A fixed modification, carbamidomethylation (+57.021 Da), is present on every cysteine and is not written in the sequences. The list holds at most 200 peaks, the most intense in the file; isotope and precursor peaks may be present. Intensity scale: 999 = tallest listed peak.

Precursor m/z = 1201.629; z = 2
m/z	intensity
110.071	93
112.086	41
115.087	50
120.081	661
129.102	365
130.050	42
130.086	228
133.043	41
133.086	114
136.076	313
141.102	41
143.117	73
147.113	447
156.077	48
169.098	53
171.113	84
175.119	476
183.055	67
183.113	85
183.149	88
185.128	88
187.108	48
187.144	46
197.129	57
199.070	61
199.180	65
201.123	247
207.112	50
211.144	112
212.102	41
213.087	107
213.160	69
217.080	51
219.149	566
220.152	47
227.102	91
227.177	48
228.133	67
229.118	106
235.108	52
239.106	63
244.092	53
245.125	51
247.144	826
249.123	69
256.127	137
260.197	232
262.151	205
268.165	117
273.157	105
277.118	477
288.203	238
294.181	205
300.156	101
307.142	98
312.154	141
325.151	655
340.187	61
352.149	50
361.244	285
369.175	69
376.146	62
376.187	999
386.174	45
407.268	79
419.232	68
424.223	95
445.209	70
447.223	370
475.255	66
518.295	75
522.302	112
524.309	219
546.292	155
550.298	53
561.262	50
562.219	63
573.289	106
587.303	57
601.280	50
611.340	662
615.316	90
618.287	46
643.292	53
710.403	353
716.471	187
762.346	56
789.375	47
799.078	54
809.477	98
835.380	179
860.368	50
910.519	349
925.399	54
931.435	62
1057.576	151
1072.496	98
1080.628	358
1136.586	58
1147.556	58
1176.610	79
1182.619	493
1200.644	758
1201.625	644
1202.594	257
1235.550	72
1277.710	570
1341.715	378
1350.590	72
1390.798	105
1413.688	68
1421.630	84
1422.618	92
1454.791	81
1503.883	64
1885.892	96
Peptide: VFEVASSDLINM(+15.99)GITVVSYTLK [high, 99%]
Modified residues: oxidation on M12 | Calculated mass: 2401.2451 Da | Explained intensity: 58% | Measured neutral mass: 2401.243 Da | Order taken from the database: V1-F2, S6-D8, N11-M12, G13-I14
Peak labels: 120.081 = imm F; 129.102 = y1-H2O; 130.086 = y1-NH3; 136.076 = imm Y; 143.117 = int(VA-CO); 147.113 = y1; 169.098 = int(VS-H2O); 171.113 = int(VA); 183.113 = int(TV-H2O); 187.108 = int(VS); 199.180 = int(LI-CO); 201.123 = int(TV); 219.149 = a2; 220.152 = a2 M+1; 227.177 = int(LI); 228.133 = int(IN); 229.118 = int(EV); 247.144 = b2; 249.123 = int(FE-CO); 260.197 = y2; 277.118 = int(FE); 300.156 = int(EVA); 352.149 = int(SYT); 361.244 = y3; 376.187 = b3; 447.223 = int(FEVA); 475.255 = b4; 518.295 = a5; 524.309 = y4; 546.292 = b5; 611.340 = y5; 615.316 = b6-H2O; 710.403 = y6; 809.477 = y7; 835.380 = b8; 910.519 = y8; 1080.628 = y10; 1201.625 = precursor++; 1277.710 = y12-CH4SO; 1341.715 = y12; 1390.798 = y13-CH4SO; 1454.791 = y13; 1503.883 = y14-CH4SO

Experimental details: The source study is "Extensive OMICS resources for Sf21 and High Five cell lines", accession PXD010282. Organisms in this study: Spodoptera frugiperda and Trichoplusia ni. Conditions of this sample: strain: Sf21; material: cells; extract: tryptic peptides, high pH reversed-phase prefractionated; method: MaxQuant Andromeda peak list, HCD FTMS. The digestion used trypsin. Fragment m/z values are singly charged equivalents where a charge could be assigned, and as recorded otherwise.